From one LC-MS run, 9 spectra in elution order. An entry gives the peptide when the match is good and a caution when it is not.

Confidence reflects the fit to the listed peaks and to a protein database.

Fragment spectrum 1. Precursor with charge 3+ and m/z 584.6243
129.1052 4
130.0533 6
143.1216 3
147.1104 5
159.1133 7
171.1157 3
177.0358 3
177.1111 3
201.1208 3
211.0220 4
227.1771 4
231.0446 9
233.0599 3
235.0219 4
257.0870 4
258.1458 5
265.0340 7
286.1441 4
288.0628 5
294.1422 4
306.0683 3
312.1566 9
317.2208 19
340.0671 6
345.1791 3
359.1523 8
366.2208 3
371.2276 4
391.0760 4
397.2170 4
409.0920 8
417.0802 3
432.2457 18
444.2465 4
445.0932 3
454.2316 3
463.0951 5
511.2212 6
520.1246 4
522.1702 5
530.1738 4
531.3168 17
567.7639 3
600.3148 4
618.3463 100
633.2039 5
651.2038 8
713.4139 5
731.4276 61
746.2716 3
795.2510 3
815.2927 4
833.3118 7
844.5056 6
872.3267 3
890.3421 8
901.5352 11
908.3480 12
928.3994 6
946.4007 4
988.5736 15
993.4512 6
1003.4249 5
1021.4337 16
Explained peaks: 147.11 is y1 +K; 317.22 is y3 +GL; 159.11 is y3^2; 432.25 is y4 +D; 531.32 is y5 +V; 618.35 is y6 +S; 731.43 is y7 +L; 366.22 is y7^2; 844.51 is y8 +L; 901.54 is y9 +G; 988.57 is y10 +S; 651.20 is b3 +EC(gsh)I; 908.35 is b6 +LSG; 1021.43 is b7 +L; 713.41 is y7-H2O; 520.12 is b2-H2O; 633.20 is b3-H2O; 746.27 is b4-H2O; 833.31 is b5-H2O; 890.34 is b6-H2O; 1003.42 is b7-H2O; 227.18 is int. IL; 258.15 is int. LSG; 371.23 is int. ILSG; 522.17 is int. C(gsh)I
Likeliest peptide: EC(gsh)ILSGLLSVDGLK
Match confidence: 0.30
Close rivals: EC(gsh)ILSGILSVDGLK [0.30]; EC(gsh)IISGLLSVDGLK [0.30]
The I/L forms fit the peaks equally well.

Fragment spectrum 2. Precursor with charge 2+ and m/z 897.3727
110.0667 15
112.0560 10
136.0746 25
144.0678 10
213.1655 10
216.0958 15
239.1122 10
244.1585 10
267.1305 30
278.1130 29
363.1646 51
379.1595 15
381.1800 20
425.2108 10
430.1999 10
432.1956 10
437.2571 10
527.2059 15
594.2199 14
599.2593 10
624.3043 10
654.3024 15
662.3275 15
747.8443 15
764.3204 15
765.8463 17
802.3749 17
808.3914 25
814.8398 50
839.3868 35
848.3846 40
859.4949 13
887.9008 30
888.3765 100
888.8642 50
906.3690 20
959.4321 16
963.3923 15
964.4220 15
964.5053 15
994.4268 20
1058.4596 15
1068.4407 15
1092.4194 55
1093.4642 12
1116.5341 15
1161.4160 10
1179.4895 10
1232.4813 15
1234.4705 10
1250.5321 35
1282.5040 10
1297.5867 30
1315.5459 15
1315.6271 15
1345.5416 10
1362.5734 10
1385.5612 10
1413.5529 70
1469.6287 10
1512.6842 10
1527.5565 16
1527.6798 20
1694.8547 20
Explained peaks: 267.13 is y2 +TF; 381.18 is y3 +N; 888.38 is y8; 437.26 is b4; 906.37 is b9; 963.39 is b10 +G; 1092.42 is b11 +E; 1179.49 is b12 +S; 1413.55 is b14 +AY; 764.32 is b15^2 +N; 814.84 is b16^2 +T; 363.16 is y3-H2O; 527.21 is y4-NH3; 808.39 is b9-H3PO4; 1232.48 is b13-H2O; 765.85 is b16-H3PO4^2; 848.38 is precursor-H3PO4^2; 888.86 is precursor-NH3^2; 278.11 is int. YN; 379.16 is int. YNT; 136.07 is imm Y
Likeliest peptide: VISHS(ph)SSGAGESAYNTF
Match confidence: 0.35
Close rivals: VISHSS(ph)SGAGESAYNTF [0.30]; VISHSSS(ph)GAGESAYNTF [0.30]
Localization is not certain.

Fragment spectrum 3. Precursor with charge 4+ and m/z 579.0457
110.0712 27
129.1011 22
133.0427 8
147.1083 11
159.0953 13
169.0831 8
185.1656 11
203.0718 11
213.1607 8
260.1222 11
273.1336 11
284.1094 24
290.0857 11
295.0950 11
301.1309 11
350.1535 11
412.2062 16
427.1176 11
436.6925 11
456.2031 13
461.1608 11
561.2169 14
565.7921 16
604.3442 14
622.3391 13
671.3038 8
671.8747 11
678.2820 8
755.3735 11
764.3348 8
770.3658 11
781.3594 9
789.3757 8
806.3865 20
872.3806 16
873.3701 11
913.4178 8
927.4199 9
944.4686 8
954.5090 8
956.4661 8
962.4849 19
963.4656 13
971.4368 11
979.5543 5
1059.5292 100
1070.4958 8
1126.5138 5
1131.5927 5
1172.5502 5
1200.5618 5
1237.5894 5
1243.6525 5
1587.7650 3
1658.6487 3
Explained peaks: 604.34 is y5; 806.39 is y7 +SD; 962.48 is y9 +GV; 1059.53 is y10 +P; 565.79 is y11^2 +A; 1243.65 is y12 +I; 622.34 is y12^2; 671.87 is y13^2 +V; 301.13 is b2 +NW; 872.38 is b7; 436.69 is b7^2; 971.44 is b8 +V; 1070.50 is b9 +V; 789.38 is y7-NH3; 944.47 is y9-H2O; 284.11 is b2-NH3; 412.21 is b3-NH3; 1237.59 is b11-NH3; 273.13 is a2; 185.17 is int. VI-CO; 213.16 is int. VI; 133.04 is imm C(cam); 159.10 is imm W
Likeliest peptide: NWKPGEC(cam)VVIAPGVSDEEAKK
Match confidence: 0.90
Modified residues: carbamidomethylation on C7; Formula: C101H161N27O33S; Matched intensity: 54%; Termini: one end was not made by the enzyme; Residues whose order the peaks leave open: N1-W2, K3-C7, G13-V14, S15-D16, E17-K21

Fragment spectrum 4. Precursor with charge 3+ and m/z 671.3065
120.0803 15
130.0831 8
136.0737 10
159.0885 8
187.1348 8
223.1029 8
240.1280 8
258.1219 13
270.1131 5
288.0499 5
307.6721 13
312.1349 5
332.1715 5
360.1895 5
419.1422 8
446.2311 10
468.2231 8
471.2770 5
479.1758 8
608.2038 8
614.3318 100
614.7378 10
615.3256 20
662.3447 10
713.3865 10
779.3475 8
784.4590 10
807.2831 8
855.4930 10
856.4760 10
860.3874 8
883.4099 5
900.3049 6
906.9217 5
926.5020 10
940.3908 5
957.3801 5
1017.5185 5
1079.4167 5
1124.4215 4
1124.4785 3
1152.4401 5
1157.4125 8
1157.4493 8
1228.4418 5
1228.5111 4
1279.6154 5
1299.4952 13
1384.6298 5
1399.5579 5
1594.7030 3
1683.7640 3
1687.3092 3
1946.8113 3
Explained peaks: 446.23 is y5; 614.33 is y7 +PA; 307.67 is y7^2; 713.39 is y8 +V; 926.50 is y11 +AAA; 900.30 is b5; 1157.45 is b7 +WA; 1299.50 is b9 +AA; 130.08 is y1-NH3; 136.07 is imm Y; 159.09 is imm W
Likeliest peptide: C(gsh)QYTVWAAAVPAGGGQK
Match confidence: 0.35

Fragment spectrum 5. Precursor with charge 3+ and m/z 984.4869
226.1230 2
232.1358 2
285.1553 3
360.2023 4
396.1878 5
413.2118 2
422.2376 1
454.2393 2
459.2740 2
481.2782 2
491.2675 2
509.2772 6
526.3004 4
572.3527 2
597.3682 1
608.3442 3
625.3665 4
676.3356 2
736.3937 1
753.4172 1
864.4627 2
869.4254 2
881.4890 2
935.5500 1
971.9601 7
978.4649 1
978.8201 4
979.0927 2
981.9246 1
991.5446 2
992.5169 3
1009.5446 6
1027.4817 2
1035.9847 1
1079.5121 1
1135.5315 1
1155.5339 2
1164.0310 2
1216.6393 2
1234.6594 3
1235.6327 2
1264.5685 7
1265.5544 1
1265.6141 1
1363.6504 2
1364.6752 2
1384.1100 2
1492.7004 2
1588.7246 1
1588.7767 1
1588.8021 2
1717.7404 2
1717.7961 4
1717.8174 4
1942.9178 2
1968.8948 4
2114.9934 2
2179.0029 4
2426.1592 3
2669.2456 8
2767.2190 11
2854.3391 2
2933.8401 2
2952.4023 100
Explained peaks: 232.14 is y2 +GR; 360.20 is y3 +Q; 459.27 is y4 +V; 572.35 is y5 +L; 1079.51 is y7 +C(gsh)V; 1264.57 is y9 +GQ; 1363.65 is y10 +V; 1492.70 is y11 +E; 1717.80 is y13 +PQ; 1942.92 is y15 +PQ; 971.96 is y15^2; 1035.98 is y16^2 +Q; 1164.03 is y18^2 +QQ; 2426.16 is y19 +V; 285.16 is b3 +QGV; 413.21 is b4 +Q; 526.30 is b5 +I; 625.37 is b6 +V; 753.42 is b7 +Q; 881.49 is b8 +Q; 1009.54 is b9 +Q; 1234.66 is b11 +PQ; 1588.80 is b14 +PQE; 1027.48 is y16-NH3^2; 1155.53 is y18-NH3^2; 396.19 is b4-NH3; 509.28 is b5-NH3; 608.34 is b6-NH3; 736.39 is b7-NH3; 864.46 is b8-NH3; 991.54 is b9-H2O; 992.52 is b9-NH3; 1216.64 is b11-H2O; 978.46 is precursor-H2O^3; 978.82 is precursor-NH3^3
Likeliest peptide: QGVQIVQQQPQPQEVGQC(gsh)VLVQGR
Match confidence: 0.85
Modified residues: glutathionylation on C18; Formula: C122H203N39O42S2; Matched intensity: 38%; Residues whose order the peaks leave open: Q1-V3, P10-Q11, P12-Q13, G16-Q17, C18-V19, G23-R24

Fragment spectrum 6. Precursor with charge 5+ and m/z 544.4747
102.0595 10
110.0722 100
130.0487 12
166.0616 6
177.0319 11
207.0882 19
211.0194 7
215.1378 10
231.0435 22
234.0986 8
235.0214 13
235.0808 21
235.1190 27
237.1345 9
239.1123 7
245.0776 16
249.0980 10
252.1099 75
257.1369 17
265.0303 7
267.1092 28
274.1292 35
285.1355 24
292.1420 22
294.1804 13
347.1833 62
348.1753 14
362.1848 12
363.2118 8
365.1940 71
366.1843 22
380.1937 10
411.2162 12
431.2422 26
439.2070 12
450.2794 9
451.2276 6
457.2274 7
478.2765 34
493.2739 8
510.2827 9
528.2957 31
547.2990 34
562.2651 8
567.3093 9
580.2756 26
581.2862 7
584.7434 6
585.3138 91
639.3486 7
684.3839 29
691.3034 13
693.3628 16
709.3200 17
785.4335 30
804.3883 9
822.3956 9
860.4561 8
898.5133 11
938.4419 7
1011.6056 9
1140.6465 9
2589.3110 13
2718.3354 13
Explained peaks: none made
Likeliest peptide: unknown

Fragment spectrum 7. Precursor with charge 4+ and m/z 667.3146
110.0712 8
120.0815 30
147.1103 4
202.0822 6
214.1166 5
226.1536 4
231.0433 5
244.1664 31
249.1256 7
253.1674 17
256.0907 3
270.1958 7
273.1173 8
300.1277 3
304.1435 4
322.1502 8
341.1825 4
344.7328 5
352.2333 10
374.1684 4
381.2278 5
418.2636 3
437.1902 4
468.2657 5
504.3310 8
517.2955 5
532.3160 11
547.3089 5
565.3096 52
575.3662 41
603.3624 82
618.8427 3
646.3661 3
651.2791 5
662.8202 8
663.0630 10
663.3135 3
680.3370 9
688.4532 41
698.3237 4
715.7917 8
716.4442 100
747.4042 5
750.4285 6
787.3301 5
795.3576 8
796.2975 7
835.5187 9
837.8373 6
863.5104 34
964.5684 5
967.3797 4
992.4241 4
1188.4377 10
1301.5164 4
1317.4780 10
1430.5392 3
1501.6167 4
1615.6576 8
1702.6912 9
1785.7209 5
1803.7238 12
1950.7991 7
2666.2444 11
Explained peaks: 147.11 is y1 +K; 244.17 is y2 +P; 381.23 is y3 +H; 468.27 is y4 +S; 565.31 is y5 +P; 680.34 is y6 +D; 795.36 is y7 +D; 1317.48 is y9 +NC(gsh); 1430.54 is y10 +I; 715.79 is y10^2; 1501.62 is y11 +A; 1615.66 is y12 +N; 1702.69 is y13 +S; 1803.72 is y14 +T; 1950.80 is y15 +F; 270.20 is b2 +LR; 532.32 is b4 +VY; 603.36 is b5 +A; 716.44 is b6 +I; 863.51 is b7 +F; 964.57 is b8 +T; 618.84 is b11^2 +SNA; 226.15 is y2-H2O; 547.31 is y5-H2O; 663.31 is y6-NH3; 1785.72 is y14-H2O; 967.38 is y15-NH3^2; 253.17 is b2-NH3; 352.23 is b3-NH3; 517.30 is b9-H2O^2; 504.33 is a4; 575.37 is a5; 688.45 is a6; 835.52 is a7; 662.82 is precursor-H2O^4; 663.06 is precursor-NH3^4; 2666.24 is precursor; 202.08 is int. SN; 249.13 is int. FT; 273.12 is int. SNA; 304.14 is int. PSH-H2O; 322.15 is int. PSH; 374.17 is int. TSNA; 110.07 is imm H; 120.08 is imm F
Likeliest peptide: LRVYAIFTSNAINC(gsh)DDPSHPK
Match confidence: 0.90
Modified residues: glutathionylation on C14; Formula: C114H176N32O38S2; Matched intensity: 88%; Residues whose order the peaks leave open: L1-R2, V3-Y4, N13-C14

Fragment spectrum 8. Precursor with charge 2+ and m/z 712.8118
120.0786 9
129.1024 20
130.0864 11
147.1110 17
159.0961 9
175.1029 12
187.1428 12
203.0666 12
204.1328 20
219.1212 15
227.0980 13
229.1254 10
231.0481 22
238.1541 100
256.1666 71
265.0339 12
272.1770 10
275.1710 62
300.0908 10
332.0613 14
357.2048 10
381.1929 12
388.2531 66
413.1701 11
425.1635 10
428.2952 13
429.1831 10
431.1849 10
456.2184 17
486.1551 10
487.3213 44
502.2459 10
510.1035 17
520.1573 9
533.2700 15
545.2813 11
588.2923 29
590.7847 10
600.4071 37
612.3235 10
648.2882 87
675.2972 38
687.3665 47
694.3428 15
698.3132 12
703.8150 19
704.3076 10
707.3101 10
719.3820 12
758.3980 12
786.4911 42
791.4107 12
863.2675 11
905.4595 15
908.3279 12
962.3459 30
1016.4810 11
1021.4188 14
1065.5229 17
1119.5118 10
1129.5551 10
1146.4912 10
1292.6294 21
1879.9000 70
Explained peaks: 147.11 is y1 +K; 204.13 is y2 +G; 275.17 is y3 +A; 388.25 is y4 +I; 487.32 is y5 +V; 600.41 is y6 +L; 786.49 is y7 +W; 129.10 is y1-H2O; 130.09 is y1-NH3; 203.07 is a2; 703.82 is precursor-H2O^2; 704.31 is precursor-NH3^2
Likeliest peptide: DDC(gsh)WLVIAGK
Match confidence: 0.90
Modified residues: glutathionylation on C3; Formula: C60H93N15O21S2; Matched intensity: 26%; Residues whose order the peaks leave open: D1-C3

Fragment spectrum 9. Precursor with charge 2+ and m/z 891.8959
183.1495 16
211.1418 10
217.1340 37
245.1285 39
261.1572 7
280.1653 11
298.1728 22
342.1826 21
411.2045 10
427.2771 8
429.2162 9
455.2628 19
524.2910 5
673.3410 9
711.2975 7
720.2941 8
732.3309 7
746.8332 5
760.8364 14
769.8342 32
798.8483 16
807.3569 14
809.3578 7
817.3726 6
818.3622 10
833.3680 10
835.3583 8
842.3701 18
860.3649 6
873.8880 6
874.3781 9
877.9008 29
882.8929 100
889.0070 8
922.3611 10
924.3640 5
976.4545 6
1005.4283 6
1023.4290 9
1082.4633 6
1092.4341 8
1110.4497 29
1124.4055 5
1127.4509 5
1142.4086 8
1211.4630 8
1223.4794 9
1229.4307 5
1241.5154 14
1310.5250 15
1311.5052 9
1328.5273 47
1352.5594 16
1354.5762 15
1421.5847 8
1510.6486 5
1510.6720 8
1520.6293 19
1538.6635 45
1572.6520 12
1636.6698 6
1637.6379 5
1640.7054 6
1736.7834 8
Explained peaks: none made
Likeliest peptide: not identified

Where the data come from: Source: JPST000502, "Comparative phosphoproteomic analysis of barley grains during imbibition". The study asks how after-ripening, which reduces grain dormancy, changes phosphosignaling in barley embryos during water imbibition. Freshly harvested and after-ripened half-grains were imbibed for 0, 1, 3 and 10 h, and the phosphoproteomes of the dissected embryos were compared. Experimental condition: organism: Hordeum vulgare; strain: Golden Promise; material: embryo; extract: phosphopeptide enrichment (HAMMOC, titania). The peptides result from digestion with trypsin. The measurements were made on TripleTOF 5600.